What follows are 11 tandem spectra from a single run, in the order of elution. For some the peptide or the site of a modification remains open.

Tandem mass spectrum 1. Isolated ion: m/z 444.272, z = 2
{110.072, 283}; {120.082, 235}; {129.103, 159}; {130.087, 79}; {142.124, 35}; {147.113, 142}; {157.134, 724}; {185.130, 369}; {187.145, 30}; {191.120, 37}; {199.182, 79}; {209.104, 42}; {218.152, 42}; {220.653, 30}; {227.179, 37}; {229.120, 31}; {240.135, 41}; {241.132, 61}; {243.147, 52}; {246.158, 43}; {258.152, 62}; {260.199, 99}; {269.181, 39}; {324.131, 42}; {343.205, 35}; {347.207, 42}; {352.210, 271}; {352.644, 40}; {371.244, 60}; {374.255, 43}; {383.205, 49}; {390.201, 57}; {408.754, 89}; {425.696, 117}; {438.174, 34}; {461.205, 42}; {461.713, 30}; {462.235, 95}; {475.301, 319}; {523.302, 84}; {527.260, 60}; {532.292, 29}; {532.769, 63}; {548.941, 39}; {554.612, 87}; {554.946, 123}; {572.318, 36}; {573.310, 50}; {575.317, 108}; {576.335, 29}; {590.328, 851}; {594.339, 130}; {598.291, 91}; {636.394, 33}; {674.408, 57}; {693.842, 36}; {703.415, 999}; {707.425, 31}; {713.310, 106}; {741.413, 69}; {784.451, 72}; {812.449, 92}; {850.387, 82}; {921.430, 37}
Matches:
* ALIDTARK, 99%
PTMs: none
Molecular formula: C38H70N12O12
Order not shown by the fragments: A6-R7
Peak identities: 703.415 y6+ | 590.328 y5+ | 157.134 a2+ | 185.130 b2+ | 475.301 y4+ | 352.210 y6++ | 129.103 y1-H2O+ | 147.113 y1+ | 408.754 y7++ | 199.182 internal LI-CO | 130.087 y1-NH3+ | 374.255 y3+ | 227.179 internal LI | 572.318 y5-H2O+ | 343.205 y6-H2O++ | 229.120 internal ID
Probably mixed in: LTRPPAAFAHDAHNEK (4+, m/z 444.48): 371.244 b3+ | 390.201 y3+ | 527.260 y4+ | 707.425 b7+ | 850.387 y7+

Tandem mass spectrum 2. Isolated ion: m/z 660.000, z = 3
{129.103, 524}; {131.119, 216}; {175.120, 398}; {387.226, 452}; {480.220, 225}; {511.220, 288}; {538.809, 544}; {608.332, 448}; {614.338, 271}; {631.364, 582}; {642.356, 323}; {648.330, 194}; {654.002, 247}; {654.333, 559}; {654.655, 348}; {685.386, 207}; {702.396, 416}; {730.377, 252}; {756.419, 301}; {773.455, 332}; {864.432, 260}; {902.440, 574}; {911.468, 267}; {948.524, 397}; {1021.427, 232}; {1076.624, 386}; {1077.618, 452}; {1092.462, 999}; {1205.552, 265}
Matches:
* AYQREDEEAIAAGGSVRR, 90%
PTMs: none
Molecular formula: C81H132N28O30
Order not shown by the fragments: A1-R4, E5-D6, G13-R17
Peak identities: 1092.462 b9+ | 631.364 y6+ | 902.440 b17++ | 654.333 precursor-NH3+++ | 387.226 y8++ | 608.332 y12++ | 702.396 y7+ | 175.120 y1+ | 773.455 y8+ | 756.419 y8-NH3+ | 511.220 b8++ | 614.338 y6-NH3+ | 1205.552 b10+ | 730.377 y14++ | 654.002 precursor-H2O+++ | 1021.427 b8+ | 685.386 y7-NH3+

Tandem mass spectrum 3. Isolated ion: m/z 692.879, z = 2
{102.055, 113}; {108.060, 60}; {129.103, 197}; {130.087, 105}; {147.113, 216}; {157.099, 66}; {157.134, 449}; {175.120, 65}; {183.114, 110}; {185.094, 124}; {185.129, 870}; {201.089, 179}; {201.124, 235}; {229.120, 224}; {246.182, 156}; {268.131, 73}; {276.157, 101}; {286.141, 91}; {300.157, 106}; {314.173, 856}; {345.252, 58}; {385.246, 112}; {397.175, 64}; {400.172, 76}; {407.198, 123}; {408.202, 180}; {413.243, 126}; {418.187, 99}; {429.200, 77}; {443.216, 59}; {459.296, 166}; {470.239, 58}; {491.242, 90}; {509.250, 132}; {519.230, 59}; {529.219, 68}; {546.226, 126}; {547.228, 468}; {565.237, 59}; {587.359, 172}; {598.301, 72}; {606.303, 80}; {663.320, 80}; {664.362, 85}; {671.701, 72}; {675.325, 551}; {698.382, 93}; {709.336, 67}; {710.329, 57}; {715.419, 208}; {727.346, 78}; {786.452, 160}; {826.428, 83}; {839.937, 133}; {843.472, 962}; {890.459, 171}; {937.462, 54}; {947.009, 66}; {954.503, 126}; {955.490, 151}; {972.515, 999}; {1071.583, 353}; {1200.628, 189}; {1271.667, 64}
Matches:
* LAEVEGAQQNVVK, 99%
PTMs: none
Molecular formula: C59H101N17O21
Order not shown by the fragments: none
Peak identities: 972.515 y9+ | 843.472 y8+ | 185.129 b2+ | 314.173 b3+ | 157.134 a2+ | 1071.583 y10+ | 201.124 internal EV-CO | 229.120 internal EV | 147.113 y1+ | 715.419 y6+ | 129.103 y1-H2O+ | 1200.628 y11+ | 201.089 internal AE | 587.359 y5+ | 459.296 y4+ | 786.452 y7+ | 246.182 y2+ | 955.490 y9-NH3+ | 413.243 b4+ | 954.503 y9-H2O+ | 102.055 immonium E | 385.246 a4+ | 300.157 internal AEV | 130.087 y1-NH3+ | 698.382 y6-NH3+ | 286.141 internal VEG | 429.200 internal AEVE | 268.131 internal VEG-H2O | 1271.667 y12+ | 470.239 internal QQNV | 345.252 y3+

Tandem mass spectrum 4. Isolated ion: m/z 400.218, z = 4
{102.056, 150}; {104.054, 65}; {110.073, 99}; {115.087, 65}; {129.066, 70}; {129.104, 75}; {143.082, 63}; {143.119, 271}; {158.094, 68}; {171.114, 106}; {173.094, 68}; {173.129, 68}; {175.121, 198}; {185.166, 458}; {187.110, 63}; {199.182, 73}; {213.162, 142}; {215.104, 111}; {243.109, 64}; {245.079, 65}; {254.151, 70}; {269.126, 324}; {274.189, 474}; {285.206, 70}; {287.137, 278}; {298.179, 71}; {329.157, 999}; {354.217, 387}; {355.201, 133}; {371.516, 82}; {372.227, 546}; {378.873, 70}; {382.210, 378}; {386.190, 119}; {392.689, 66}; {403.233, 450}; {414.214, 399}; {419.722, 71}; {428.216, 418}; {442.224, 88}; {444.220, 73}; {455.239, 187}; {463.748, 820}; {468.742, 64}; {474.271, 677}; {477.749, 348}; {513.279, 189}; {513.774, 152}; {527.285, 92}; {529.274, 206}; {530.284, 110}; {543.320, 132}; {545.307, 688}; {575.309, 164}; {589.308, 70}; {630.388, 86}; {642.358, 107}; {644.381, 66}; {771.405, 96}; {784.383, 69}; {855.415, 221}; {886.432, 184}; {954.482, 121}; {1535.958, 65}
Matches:
* AGEHGKGFAVVAAEVR, 99%
PTMs: none
Molecular formula: C70H112N22O21
Order not shown by the fragments: A1-G2, E3-F8
Peak identities: 545.307 y5+ | 474.271 y4+ | 372.227 y7++ | 274.189 y2+ | 403.233 y3+ | 428.216 b9++ | 477.749 b10++ | 855.415 b9+ | 175.121 y1+ | 102.056 immonium E | 954.482 b10+ | 110.073 immonium H | 527.285 b11++ | 442.224 b14+++ | 589.308 b13-H2O++ | 129.066 b2+ | 784.383 b8+ | 158.094 y1-NH3+ | 644.381 y6+ | 392.689 b8++ | 468.742 b10-H2O++

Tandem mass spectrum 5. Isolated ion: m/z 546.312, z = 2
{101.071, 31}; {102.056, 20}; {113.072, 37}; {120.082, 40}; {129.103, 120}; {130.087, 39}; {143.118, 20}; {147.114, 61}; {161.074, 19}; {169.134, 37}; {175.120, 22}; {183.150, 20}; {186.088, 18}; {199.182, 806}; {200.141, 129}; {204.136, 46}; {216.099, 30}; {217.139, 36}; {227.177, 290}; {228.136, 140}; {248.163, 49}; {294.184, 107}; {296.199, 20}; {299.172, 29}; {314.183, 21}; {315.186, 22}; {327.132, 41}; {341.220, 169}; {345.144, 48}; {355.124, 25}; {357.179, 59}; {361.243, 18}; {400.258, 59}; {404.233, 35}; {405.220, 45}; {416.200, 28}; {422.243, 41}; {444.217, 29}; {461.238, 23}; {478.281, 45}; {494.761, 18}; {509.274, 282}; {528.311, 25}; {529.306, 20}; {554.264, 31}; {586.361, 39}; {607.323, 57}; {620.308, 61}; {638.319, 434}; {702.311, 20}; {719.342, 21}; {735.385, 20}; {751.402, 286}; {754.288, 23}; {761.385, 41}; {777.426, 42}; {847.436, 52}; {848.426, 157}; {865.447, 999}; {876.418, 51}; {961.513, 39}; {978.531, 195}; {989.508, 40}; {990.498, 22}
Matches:
* LLNIESQFK, 99%
PTMs: none
Molecular formula: C50H82N12O15
Order not shown by the fragments: none
Peak identities: 865.447 y7+ | 199.182 a2+ | 638.319 y5+ | 227.177 b2+ | 751.402 y6+ | 509.274 y4+ | 978.531 y8+ | 341.220 b3+ | 848.426 y7-NH3+ | 228.136 internal LN | 200.141 internal LN-CO | 129.103 y1-H2O+ | 294.184 y2+ | 147.114 y1+ | 620.308 y5-H2O+ | 357.179 internal NIE | 847.436 y7-H2O+ | 345.144 internal ESQ | 405.220 y3-NH3+ | 422.243 y3+ | 327.132 internal ESQ-H2O | 120.082 immonium F | 961.513 y8-NH3+ | 130.087 y1-NH3+ | 404.233 y3-H2O+ | 101.071 immonium Q | 216.099 internal SQ | 102.056 immonium E

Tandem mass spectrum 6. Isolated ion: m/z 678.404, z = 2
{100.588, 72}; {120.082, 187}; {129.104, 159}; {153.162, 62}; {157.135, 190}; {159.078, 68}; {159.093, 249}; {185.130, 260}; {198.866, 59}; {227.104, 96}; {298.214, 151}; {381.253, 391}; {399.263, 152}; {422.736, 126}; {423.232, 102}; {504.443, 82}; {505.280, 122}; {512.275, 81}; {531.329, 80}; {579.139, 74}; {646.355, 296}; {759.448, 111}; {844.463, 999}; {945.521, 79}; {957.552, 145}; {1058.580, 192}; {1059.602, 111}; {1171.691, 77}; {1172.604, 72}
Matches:
* ALLTIPEITAWK, 90%
PTMs: none
Molecular formula: C65H106N14O17
Order not shown by the fragments: A1-L2, P6-I8, T9-K12
Peak identities: 844.463 y7+ | 381.253 b4-H2O+ | 185.130 b2+ | 159.093 immonium W | 157.135 a2+ | 129.104 y1-H2O+ | 399.263 b4+ | 298.214 b3+ | 957.552 y8+ | 422.736 y7++ | 505.280 y4+ | 227.104 internal PE | 512.275 internal PEITA | 1171.691 y10+

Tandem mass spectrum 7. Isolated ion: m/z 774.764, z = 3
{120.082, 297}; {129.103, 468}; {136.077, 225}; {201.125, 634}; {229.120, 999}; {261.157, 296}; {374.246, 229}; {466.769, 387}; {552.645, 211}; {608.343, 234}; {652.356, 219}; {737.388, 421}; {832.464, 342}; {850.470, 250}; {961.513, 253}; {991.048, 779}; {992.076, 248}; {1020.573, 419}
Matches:
* DLIPKLHDLGAEGIIEYALNK, 90%
PTMs: none
Molecular formula: C106H172N26O32
Order not shown by the fragments: D1-L2, P4-D8, L9-E12, G13-I14, Y17-A18, N20-K21
Peak identities: 229.120 b2+ | 991.048 y18++ | 201.125 a2+ | 129.103 y1-H2O+ | 737.388 y6+ | 1020.573 y9+ | 466.769 b8++ | 832.464 y7-H2O+ | 261.157 y2+ | 850.470 y7+ | 608.343 y5+ | 374.246 y3+ | 136.077 immonium Y

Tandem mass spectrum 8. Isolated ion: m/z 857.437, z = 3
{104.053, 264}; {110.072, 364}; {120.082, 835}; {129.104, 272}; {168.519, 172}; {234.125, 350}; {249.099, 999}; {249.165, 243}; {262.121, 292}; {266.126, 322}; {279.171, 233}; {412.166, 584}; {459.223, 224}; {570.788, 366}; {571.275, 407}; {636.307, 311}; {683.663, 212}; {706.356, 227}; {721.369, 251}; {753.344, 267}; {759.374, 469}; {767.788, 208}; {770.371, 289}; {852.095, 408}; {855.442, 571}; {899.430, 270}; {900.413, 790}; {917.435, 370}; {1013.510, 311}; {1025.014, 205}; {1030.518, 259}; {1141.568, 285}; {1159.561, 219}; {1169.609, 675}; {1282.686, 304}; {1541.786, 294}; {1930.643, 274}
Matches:
* (pyro)-QHYINNFLQM(ox)LADKPDHINFI, 90%
PTMs: cyclisation to pyroglutamate on the N-terminus and oxidation on M10
Molecular formula: C118H172N30O33S
Order not shown by the fragments: Q1-H2, I4-N6, A12-K14, P15-N19, F20-I21
Peak identities: 249.099 b2+ | 120.082 immonium F | 900.413 b7+ | 1169.609 y10+ | 412.166 b3+ | 855.442 y7+ | 571.275 b9++ | 110.072 immonium H | 234.125 internal NF-CO | 1013.510 b8+ | 1282.686 y11+ | 262.121 internal NF | 770.371 y13-H2O++ | 1141.568 b9+ | 753.344 b6+ | 104.053 immonium M | 279.171 y2+ | 706.356 y12-H2O++

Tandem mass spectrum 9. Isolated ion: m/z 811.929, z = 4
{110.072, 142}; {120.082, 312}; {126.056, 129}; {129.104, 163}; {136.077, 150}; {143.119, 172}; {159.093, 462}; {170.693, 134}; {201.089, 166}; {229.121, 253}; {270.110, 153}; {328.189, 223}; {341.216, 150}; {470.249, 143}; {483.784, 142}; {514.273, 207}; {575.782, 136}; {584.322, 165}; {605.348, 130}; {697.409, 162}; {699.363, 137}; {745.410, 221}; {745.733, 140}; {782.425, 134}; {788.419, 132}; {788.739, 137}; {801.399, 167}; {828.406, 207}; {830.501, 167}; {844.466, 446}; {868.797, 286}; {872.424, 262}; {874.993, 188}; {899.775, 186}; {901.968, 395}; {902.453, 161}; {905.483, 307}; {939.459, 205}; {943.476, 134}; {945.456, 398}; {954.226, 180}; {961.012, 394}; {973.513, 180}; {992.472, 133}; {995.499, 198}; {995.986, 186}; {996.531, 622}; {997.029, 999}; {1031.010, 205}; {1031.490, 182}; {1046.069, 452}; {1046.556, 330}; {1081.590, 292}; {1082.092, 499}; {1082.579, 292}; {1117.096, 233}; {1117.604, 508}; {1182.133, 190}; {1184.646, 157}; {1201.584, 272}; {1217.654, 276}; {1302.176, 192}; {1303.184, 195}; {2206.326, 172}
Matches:
* LDVWQGLAEAAVAGDWTRPELHAGQAITIR, 90%
PTMs: none
Molecular formula: C145H226N42O43
Order not shown by the fragments: L1-D2, L7-E9, G14-D15, W16-L21, H22-R30
Peak identities: 997.029 y18++ isotope | 996.531 y18++ | 1117.604 y21++ isotope | 1082.092 y20++ isotope | 159.093 immonium W | 1046.069 y19++ | 961.012 y17++ | 1081.590 y20++ | 229.121 b2+ | 1117.096 y21++ | 328.189 b3+ | 514.273 b4+ | 995.499 b9-NH3+ | 1302.176 y25++ | 874.993 y15++ | 110.072 immonium H | 483.784 y9++ | 699.363 b6+

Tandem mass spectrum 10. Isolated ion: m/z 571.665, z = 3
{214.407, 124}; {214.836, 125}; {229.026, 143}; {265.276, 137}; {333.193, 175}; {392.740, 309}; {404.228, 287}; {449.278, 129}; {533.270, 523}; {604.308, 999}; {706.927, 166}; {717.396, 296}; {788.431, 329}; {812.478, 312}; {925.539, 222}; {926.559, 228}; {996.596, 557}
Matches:
* SGGVLREILALAEASAR, 99%
PTMs: none
Molecular formula: C73H129N23O24
Order not shown by the fragments: S1-V4, L5-I8, S15-R17
Peak identities: 604.308 y6+ | 996.596 b10+ | 533.270 y5+ | 788.431 y8+ | 812.478 b8+ | 717.396 y7+ | 404.228 y4+ | 925.539 b9+ | 333.193 y3+ | 706.927 y13++

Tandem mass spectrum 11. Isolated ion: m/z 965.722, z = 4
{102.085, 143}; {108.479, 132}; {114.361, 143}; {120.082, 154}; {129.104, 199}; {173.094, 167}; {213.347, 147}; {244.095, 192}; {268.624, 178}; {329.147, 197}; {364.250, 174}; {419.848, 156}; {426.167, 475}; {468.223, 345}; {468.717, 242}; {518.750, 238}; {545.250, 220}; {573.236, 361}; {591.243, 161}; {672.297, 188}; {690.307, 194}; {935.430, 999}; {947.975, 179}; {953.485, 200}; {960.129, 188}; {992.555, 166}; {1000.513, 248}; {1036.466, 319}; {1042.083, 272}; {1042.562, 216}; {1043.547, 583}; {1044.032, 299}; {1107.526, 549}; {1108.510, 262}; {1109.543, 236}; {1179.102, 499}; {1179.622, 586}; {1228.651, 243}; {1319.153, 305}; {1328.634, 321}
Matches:
* EAGADFVGGDDLIEKVKGGFLDFDSAVATPDMMASVGK, 60%
Peak identities: 935.430 y9+ | 1107.526 y11+ | 426.167 b5-H2O+ | 573.236 b6-H2O+ | 468.223 y9++ | 1036.466 y10+ | 518.750 y10++ | 545.250 y11-H2O++ | 129.104 y1-H2O+ | 329.147 b4+ | 690.307 b7+ | 244.095 internal GAD | 672.297 b7-H2O+ | 173.094 a2+ | 591.243 b6+ | 120.082 immonium F

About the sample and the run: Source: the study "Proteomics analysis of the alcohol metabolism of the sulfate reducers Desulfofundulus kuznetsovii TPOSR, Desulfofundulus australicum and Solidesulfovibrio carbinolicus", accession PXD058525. The sample: material: cells; genotype: wild type; treatment: electron donor: ethanol; dose: 20 mM; medium: sulfate basal medium with cobalt and vitamin B12; time: mid-exponential phase. Proteolytic enzyme: trypsin. Spectra were recorded on Orbitrap Exploris 480 using HCD fragmentation.